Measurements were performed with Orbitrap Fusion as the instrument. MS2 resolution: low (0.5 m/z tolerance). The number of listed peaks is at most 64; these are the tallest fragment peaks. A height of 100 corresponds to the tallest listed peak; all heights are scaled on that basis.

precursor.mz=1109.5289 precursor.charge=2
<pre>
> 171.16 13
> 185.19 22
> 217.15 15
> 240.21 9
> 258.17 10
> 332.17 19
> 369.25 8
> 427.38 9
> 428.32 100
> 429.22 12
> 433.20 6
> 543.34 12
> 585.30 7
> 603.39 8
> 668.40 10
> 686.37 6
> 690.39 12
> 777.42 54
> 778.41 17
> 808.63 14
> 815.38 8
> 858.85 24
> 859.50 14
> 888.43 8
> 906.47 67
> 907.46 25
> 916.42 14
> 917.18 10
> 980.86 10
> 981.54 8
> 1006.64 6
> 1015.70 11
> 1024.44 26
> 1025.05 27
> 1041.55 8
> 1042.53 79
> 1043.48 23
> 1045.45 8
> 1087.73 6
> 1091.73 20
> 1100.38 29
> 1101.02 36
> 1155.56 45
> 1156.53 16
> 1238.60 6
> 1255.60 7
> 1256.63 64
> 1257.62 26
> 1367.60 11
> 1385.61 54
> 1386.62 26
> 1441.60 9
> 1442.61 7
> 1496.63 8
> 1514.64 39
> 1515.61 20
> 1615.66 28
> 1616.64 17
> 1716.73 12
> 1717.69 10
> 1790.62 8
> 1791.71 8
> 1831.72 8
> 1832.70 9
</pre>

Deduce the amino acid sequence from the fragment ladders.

The precursor ion (m/z 1109.5289, charge 2+) has a neutral mass of 2217.043 Da.

y series | from C-terminus | start H2O + H+ (19.018):
y(n) 185.19: +166.17 = a gap of unknown composition
y(n) 428.32: +243.13 = maybe D + K/Q, or E + N, or G + W, or R + S; order not shown
y(n) 543.34: +115.02 = D
y(n) 690.39: +147.05 = F
y(n) 777.42: +87.03 = S
y(n) 906.47: +129.05 = E
y(n) 1042.53: +136.06 = a gap of unknown composition
y(n) 1155.56: +113.03 = L/I
y(n) 1256.63: +101.07 = T
y(n) 1385.61: +128.98 = E
y(n) 1514.64: +129.03 = E
y(n) 1615.66: +101.02 = T
y(n) 1716.73: +101.07 = T
y(n) 1831.72: +114.99 = D
The last y ion falls 386.33 short of MH+, which corresponds to a gap of unknown composition

b ladder (N-terminus first), start = proton (1.007):
b2 171.16: +170.15 = maybe A + V, or G + L/I; order not shown
b3 258.17: +87.01 = S
b(n) 603.39: +345.22 = a gap of unknown composition
b(n) 1441.60: +838.21 = a gap of unknown composition
b(n) 1790.62: +349.02 = maybe W + Y; order not shown

Between the cleavages of b 258.17 and y 1831.72, by the precursor mass: 129.17 = E

Together the steps give (170.15 Da)SEDTTEETL(136.06 Da)ESFD(243.13 Da)(166.17 Da), with each open stretch written as its mass. L = Leu or Ile.

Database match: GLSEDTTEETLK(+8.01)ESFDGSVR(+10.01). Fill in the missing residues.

170.15 Da is GL, whose residues add up to 170.106.
136.06 Da is K(+8.01), whose residues add up to 136.109.
243.13 Da is GSV, whose residues add up to 243.122.
166.17 Da is R(+10.01), whose residues add up to 166.109.
Total: 2217.040 Da calculated, 2217.043 Da from the precursor.

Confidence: high
Interpreted peaks:
y1: 185.19
y4: 428.32
y5: 543.34
y6: 690.39
y7: 777.42
y8: 906.47
y9: 1042.53
y10: 1155.56
y11: 1256.63
y12: 1385.61
y13: 1514.64
y14: 1615.66
y14 2+: 808.63
y15: 1716.73
y15 2+: 858.85
y16: 1831.72
y16 2+: 916.42
y17 2+: 980.86
b2: 171.16
b3: 258.17
b6: 603.39
b13: 1441.60
b16: 1790.62
y8-H2O: 888.43
y11-H2O: 1238.60
y12-H2O: 1367.60
y13-H2O: 1496.63
y18-H2O 2+: 1015.70
b3-H2O: 240.21
b4-H2O: 369.25
b6-H2O: 585.30
b7-H2O: 686.37
b8-H2O: 815.38
b10-H2O: 1045.45
y18 2+ or y9-H2O: 1024.44
precursor-H2O 2+: 1100.38
y4 isotope: 429.22
y7 isotope: 778.41
y8 isotope: 907.46
y9 isotope: 1043.48
y10 isotope: 1156.53
y11 isotope: 1257.62
y12 isotope: 1386.62
b13 isotope: 1442.61
y13 isotope: 1515.61
y14 isotope: 1616.64
y15 isotope: 1717.69
b16 isotope: 1791.71
y16 isotope: 1832.70